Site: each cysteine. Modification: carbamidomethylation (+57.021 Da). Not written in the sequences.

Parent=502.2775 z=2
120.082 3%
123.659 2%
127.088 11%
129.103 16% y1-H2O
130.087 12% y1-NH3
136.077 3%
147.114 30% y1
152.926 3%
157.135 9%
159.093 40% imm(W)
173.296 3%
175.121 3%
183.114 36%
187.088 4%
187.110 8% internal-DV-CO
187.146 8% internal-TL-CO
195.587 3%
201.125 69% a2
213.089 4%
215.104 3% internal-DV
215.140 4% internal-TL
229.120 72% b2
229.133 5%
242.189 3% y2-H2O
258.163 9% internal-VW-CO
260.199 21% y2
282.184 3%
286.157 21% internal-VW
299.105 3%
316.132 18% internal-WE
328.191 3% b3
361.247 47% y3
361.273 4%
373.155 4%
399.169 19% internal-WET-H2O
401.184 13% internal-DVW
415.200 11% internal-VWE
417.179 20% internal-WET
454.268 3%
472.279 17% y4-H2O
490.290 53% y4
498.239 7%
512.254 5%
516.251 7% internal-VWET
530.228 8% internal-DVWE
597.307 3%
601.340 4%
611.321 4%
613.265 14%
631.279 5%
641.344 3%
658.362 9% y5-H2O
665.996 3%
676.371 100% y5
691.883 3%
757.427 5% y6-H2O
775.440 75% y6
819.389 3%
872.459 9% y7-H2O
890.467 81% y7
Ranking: {"LDVWETLK": "99%"}
PTMs: none | Formula: C47H74N10O14 | Calculated monoisotopic mass: 1002.5386 Da | Error: +1.8 ppm | Share of listed intensity explained: 84% | Bonds covered: 7 of 7 | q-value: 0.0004 | Protein match: Small ribosomal subunit protein mS31 (LOC113501796, A0A7E5WDV3) | Protein positions: 233-240 | Organism: Trichoplusia ni

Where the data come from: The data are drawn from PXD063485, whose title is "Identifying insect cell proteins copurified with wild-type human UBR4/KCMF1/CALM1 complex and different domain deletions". Sample source (organism): Trichoplusia ni. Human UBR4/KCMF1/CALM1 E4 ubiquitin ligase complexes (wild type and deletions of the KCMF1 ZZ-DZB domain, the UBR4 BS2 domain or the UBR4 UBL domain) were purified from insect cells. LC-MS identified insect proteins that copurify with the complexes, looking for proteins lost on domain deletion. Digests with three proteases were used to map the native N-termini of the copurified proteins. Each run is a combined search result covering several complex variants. The proteins had been digested by trypsin. The instrument in this experiment was Orbitrap Exploris 480; ions were fragmented by HCD.